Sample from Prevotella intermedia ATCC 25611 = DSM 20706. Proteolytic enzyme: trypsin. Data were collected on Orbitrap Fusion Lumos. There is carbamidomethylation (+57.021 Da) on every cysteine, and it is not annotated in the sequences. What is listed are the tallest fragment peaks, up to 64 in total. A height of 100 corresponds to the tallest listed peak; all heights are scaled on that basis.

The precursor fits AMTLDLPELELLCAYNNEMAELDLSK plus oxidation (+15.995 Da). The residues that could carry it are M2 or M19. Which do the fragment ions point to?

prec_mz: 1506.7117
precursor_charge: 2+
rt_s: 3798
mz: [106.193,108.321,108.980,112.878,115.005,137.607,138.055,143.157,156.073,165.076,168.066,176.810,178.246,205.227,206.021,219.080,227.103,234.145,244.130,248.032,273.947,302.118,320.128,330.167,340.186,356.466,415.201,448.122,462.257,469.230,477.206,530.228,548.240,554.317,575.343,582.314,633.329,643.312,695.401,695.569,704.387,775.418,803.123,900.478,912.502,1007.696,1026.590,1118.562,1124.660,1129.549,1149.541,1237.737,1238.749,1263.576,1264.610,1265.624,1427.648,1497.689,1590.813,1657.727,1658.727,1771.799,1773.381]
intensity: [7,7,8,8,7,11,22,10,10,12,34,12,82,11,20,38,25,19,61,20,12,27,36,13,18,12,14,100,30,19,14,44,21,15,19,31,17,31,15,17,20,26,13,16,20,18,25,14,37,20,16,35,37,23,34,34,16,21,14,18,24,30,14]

Assigned site M2: AM[+15.9949]TLDLPELELLCAYNNEMAELDLSK. The assignment to M2 agrees with b2 at 219.080, b3 at 320.128 and y11 at 1263.576, while the assignment to M19 does not.

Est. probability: 99%
Peak assignments:
- 530.228: b5-H2O
- 219.080: b2
- 320.128: b3
- 643.312: b6-H2O
- 582.314: internal-PELEL
- 462.257: y4
- 302.118: b3-H2O
- 775.418: y7
- 1658.727: y14 13C
- 1263.576: y11
- 1497.689: y13
- 548.240: b5
- 704.387: y6
- 1129.549: b10
- 469.230: internal-PELE
- 234.145: y2
- 575.343: y5
- 1657.727: y14
- 340.186: internal-LPE
- 1149.541: y10
- 695.401: internal-PELELL
- 415.201: b4-H2O
- 477.206: internal-M[+15.9949]TLD
- 330.167: internal-TLD